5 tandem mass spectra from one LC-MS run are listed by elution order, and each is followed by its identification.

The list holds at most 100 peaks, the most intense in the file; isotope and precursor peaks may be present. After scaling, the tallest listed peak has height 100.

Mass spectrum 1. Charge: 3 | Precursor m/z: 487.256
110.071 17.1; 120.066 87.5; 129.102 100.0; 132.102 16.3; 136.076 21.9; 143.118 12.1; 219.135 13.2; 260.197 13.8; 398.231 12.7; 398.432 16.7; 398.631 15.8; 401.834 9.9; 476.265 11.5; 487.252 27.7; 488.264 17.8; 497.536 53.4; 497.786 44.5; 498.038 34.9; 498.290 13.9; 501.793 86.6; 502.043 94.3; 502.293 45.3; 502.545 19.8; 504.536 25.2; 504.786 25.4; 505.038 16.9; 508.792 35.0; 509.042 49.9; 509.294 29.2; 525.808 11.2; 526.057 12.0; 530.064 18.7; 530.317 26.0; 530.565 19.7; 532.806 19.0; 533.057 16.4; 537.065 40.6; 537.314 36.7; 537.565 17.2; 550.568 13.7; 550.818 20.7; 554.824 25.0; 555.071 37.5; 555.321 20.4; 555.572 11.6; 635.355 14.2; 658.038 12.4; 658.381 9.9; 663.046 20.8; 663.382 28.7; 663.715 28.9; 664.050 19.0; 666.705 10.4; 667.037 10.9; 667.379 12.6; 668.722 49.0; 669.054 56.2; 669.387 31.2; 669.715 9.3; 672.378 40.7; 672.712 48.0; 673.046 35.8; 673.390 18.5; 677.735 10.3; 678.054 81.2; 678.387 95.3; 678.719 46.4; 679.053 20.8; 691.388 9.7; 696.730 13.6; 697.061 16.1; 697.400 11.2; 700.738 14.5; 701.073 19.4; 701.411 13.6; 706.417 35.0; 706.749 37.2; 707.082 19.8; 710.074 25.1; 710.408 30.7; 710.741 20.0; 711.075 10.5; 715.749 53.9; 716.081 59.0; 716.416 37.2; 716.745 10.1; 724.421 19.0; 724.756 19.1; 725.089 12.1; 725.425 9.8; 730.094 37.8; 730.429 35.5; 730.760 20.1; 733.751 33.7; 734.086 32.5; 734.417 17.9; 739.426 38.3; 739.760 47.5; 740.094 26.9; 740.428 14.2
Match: VNHEKYDNSLKI
Estimated probability: 0.90
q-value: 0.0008 | From protein: Glyceraldehyde-3-phosphate dehydrogenase (GAPDH, P04406) | Organism: Homo sapiens | Order not shown by the fragments: V1-L10
Annotation: imm(Y) (136.076) | imm(H) (110.071) | y1 (132.102) | y2 (260.197)

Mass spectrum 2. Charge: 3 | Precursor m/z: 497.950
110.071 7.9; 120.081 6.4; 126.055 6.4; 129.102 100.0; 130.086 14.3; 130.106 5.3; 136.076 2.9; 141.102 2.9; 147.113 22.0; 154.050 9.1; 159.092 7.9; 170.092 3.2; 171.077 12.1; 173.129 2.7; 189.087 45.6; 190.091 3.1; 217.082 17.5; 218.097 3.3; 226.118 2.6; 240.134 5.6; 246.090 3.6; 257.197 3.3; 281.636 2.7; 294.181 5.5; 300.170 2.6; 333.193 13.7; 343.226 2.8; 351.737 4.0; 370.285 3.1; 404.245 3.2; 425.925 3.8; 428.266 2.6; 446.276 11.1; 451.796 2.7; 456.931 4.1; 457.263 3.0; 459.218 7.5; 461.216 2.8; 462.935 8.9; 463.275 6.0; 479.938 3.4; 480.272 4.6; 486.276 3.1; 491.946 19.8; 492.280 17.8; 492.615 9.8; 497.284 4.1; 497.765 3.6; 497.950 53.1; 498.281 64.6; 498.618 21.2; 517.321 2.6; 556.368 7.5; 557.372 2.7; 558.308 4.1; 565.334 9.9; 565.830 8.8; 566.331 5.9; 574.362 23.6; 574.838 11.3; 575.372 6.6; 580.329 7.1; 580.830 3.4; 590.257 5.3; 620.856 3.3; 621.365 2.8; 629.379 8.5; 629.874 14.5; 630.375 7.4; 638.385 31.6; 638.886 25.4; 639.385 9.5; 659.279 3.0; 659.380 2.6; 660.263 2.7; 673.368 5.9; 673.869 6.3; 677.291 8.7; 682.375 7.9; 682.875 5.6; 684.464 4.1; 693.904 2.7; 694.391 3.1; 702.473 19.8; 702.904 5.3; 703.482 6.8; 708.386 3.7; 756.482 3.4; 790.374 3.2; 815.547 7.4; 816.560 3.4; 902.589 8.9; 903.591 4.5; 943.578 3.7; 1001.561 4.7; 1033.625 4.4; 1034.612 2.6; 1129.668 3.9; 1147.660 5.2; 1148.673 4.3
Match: SEKNMSIKKLWK
Estimated probability: 0.99
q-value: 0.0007 | From protein: 26S proteasome regulatory subunit 8 (PSMC5, P62195) | Organism: Homo sapiens | Order not shown by the fragments: none
Annotation: y1-H2O (129.102) | precursor³⁺ M+1 (498.281) | precursor³⁺ (497.950) | a2 (189.087) | y10²⁺ (638.385) | y10²⁺ M+1 (638.886) | y4 (574.362) | y1 (147.113) | precursor³⁺ M+2 (498.618) | precursor-H2O³⁺ (491.946) | y5 (702.473) | precursor-H2O³⁺ M+1 (492.280) | b2 (217.082) | y10-NH3²⁺ (629.874) | y1-NH3 (130.086) | y2 (333.193) | y3 (446.276) | y9-H2O²⁺ (565.334) | precursor-H2O³⁺ M+2 (492.615) | y10²⁺ M+2 (639.385) | y7 (902.589) | b6 (677.291) | y10-H2O²⁺ (629.379) | imm(W) (159.092) | b4 (459.218) | y10-NH3²⁺ M+1 (630.375) | y6 (815.547) | b10²⁺ (580.329) | y5 M+1 (703.482) | b11²⁺ M+1 (673.869) | b11²⁺ (673.368) | y1-H2O M+1 (130.106) | y11²⁺ (702.904) | b5 (590.257) | y9 (1147.660) | y7 M+1 (903.591) | y8 (1033.625) | y9 M+1 (1148.673) | y5²⁺ (351.737) | y9-H2O (1129.668) | y10³⁺ (425.925) | int NM (246.090) | b10²⁺ M+1 (580.830) | int NM-CO (218.097) | int KK (257.197) | b7 (790.374) | y11-NH3²⁺ (694.391) | a2 M+1 (190.091) | b6-H2O (659.279) | int KNMS (461.216) | y5-NH3²⁺ (343.226) | y11-H2O²⁺ (693.904) | y7²⁺ (451.796) | b6-NH3 (660.263) | y8²⁺ (517.321) | y3-H2O (428.266) | int LW (300.170)

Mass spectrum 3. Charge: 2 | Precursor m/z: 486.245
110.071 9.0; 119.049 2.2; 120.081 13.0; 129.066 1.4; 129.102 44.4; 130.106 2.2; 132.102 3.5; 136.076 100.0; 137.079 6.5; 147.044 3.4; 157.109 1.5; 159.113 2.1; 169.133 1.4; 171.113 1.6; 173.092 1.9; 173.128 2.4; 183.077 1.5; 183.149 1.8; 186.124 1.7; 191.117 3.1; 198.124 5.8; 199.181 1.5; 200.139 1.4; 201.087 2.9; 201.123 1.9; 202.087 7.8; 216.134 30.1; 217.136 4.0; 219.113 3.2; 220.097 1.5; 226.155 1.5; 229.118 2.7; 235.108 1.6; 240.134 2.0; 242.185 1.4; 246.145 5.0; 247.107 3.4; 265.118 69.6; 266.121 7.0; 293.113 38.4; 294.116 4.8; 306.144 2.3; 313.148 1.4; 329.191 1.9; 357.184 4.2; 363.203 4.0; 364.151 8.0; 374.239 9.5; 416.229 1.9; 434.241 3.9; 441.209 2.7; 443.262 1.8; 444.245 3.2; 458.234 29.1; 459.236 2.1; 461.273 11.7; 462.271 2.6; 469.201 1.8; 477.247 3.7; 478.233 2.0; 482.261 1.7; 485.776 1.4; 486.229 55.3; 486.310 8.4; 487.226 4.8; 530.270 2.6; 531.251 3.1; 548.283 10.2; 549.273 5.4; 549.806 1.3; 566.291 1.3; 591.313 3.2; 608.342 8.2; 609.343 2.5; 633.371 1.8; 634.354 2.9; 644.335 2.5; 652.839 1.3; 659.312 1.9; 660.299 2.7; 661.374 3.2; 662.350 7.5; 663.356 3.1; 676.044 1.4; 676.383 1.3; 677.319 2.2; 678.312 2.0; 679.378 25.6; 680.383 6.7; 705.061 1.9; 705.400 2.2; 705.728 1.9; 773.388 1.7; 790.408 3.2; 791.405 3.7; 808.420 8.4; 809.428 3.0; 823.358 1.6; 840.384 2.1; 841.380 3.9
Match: YEAFSKNL
Estimated probability: 0.99
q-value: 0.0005 | From protein: Heat shock protein HSP 90-beta (HSP90AB1, P08238) | Organism: Homo sapiens | Order not shown by the fragments: none
Annotation: imm(Y) (136.076) | a2 (265.118) | b2 (293.113) | int SK (216.134) | y6 (679.378) | imm(F) (120.081) | y4 (461.273) | y3 (374.239) | y7 (808.420) | y5 (608.342) | b3 (364.151) | y6-NH3 (662.350) | a2 M+1 (266.121) | y6 M+1 (680.383) | imm(Y) M+1 (137.079) | int SK-H2O (198.124) | y2 (246.145) | b2 M+1 (294.116) | int SK M+1 (217.136) | int FSK (363.203) | int AFSK (434.241) | int FSKN (477.247) | y1 (132.102) | y4-NH3 (444.245) | y6-H2O (661.374) | int AF (219.113) | y5-NH3 (591.313) | y7-H2O (790.408) | int AF-CO (191.117) | y6-NH3 M+1 (663.356) | y7 M+1 (809.428) | int EA (201.087) | y2-NH3 (229.118) | y5 M+1 (609.343) | int AFS (306.144) | b7 (840.384) | int EA-CO (173.092) | y4-H2O (443.262) | int FS (235.108) | b7-NH3 (823.358) | int EA-H2O (183.077)

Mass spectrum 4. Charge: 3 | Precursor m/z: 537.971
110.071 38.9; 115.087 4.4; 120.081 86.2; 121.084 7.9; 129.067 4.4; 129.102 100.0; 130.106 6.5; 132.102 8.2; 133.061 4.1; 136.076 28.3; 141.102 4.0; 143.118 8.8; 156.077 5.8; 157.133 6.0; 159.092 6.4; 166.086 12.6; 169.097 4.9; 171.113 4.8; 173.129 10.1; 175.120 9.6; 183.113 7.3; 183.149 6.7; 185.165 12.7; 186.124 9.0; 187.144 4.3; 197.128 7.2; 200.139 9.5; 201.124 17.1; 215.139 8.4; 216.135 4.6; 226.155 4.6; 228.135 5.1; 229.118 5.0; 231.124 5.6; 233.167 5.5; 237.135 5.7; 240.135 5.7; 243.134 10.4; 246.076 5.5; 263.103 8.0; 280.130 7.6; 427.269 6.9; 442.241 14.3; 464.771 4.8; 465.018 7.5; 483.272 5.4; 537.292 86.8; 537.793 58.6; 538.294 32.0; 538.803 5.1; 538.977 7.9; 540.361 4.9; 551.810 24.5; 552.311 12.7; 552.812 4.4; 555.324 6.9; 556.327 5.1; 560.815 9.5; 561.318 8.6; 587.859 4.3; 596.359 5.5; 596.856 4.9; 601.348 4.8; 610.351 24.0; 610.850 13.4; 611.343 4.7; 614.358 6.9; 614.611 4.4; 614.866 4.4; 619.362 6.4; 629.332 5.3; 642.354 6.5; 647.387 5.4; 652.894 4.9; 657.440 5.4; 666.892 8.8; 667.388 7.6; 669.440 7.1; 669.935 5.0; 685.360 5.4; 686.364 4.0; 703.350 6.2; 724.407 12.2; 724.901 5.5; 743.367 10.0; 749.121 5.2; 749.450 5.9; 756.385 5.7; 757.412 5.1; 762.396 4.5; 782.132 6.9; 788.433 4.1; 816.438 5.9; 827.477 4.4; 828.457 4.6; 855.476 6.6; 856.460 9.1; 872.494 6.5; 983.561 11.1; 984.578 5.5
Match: RGLDISNVKHVINF
Estimated probability: 0.99
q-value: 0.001 | From protein: ATP-dependent RNA helicase DDX3X (DDX3X, O00571) | Organism: Homo sapiens | Order not shown by the fragments: R1-D4, N7-V8
Annotation: imm(F) (120.081) | imm(H) (110.071) | b10-H2O²⁺ (551.810) | b11²⁺ (610.351) | b4 (442.241) | b11²⁺ M+1 (610.850) | b10-H2O²⁺ M+1 (552.311) | y1 (166.086) | b9 (983.561) | b10²⁺ (560.815) | b12²⁺ (666.892) | b10²⁺ M+1 (561.318) | y2-NH3 (263.103) | imm(F) M+1 (121.084) | y2 (280.130) | b12²⁺ M+1 (667.388) | b5 (555.324) | a6 (614.358) | b8 (855.476) | b6 (642.354) | y5 (629.332) | b5 M+1 (556.327) | b11-H2O²⁺ (601.348) | b10-H2O²⁺ M+2 (552.812) | a8 (827.477)

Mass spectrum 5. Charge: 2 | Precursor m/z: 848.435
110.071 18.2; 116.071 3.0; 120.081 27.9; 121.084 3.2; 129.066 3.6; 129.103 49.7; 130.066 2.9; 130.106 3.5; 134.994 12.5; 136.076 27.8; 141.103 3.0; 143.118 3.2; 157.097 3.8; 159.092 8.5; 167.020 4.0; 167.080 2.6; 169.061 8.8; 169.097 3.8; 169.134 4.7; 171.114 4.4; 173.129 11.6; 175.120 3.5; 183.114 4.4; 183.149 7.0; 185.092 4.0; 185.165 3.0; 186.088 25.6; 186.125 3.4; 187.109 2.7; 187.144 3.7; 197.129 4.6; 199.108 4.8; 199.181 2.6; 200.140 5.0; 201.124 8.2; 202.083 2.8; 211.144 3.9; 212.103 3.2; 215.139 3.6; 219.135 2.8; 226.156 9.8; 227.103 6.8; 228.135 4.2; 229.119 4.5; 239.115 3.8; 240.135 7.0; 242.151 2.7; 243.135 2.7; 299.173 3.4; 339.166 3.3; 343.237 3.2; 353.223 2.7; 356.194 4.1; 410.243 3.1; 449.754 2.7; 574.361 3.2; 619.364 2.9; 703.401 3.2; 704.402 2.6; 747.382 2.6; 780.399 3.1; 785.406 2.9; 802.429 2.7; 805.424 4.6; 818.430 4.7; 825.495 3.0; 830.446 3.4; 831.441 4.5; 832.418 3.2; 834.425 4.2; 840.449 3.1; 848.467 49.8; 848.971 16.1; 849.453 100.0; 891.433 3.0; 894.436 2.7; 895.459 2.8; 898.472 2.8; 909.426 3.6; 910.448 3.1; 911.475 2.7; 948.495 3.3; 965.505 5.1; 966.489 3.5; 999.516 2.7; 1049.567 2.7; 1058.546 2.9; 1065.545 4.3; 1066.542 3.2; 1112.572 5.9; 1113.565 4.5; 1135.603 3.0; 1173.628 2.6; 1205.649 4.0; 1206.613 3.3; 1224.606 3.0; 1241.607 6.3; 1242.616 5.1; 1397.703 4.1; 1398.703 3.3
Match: GQLGVEFFDEKLNSL
Estimated probability: 0.99
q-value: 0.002 | Order not shown by the fragments: G1-Q2, K11-N13, S14-L15
Annotation: imm(F) (120.081) | b2 (186.088) | b2-NH3 (169.061) | y2-H2O (201.124) | y10 (1241.607) | y9 (1112.572) | y8 (965.505) | y10 M+1 (1242.616) | y7 (818.430) | y12 (1397.703) | b4 (356.194) | b3 (299.173) | y12 M+1 (1398.703) | b4-NH3 (339.166) | y5 (574.361) | imm(F) M+1 (121.084) | y6 (703.401) | y2 (219.135) | y6 M+1 (704.402) | y13-NH3²⁺ (747.382)

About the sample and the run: Species in the dataset: Escherichia coli and Homo sapiens. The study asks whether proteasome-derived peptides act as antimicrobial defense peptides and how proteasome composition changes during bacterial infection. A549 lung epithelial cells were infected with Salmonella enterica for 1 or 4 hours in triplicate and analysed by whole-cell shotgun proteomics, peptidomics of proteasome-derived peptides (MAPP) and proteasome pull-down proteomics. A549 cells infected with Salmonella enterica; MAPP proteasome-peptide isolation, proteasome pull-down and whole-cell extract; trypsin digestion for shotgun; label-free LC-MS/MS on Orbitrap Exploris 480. The sample: strain: A549; material: cells. No protease step here; the peptides were measured undigested. Instrument: Orbitrap Exploris 480 (fragmentation by HCD).